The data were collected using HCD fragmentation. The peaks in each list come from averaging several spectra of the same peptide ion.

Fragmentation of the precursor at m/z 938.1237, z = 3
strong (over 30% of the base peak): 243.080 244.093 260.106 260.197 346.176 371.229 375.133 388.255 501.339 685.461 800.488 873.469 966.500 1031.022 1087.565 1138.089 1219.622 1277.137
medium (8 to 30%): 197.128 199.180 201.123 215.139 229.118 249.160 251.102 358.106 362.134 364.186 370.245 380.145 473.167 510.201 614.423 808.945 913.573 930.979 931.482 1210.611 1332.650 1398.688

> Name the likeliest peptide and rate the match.
MQDYTLEADEGRDMMLLDALIQLK, very strong

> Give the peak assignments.
b_3 (375.133), b_2 (260.106), y_20^2 (1138.089), int QD (244.093), y_19^2 (1087.565), y_18^2 (1031.022), y_3 (388.255), y_2 (260.197), y_6 (685.461), b_2-NH3 (243.080), y_17^2 (966.500), y_4 (501.339), y_21^2 (1219.622), y_15^2 (873.469), y_3-NH3 (371.229), y_7 (800.488), y_3-H2O (370.245), y_16^2 M+1 (931.482), y_8 (913.573), y_21-H2O^2 (1210.611), int LD-CO (201.123), b_3-NH3 (358.106), int TL (215.139), y_16^2 (930.979), int DYT-H2O (362.134), y_23-NH3^2 (1332.650), int DYT (380.145), int LD (229.118), y_5 (614.423), y_14^2 (808.945), int TL-H2O (197.128)

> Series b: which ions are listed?
b2 and b3.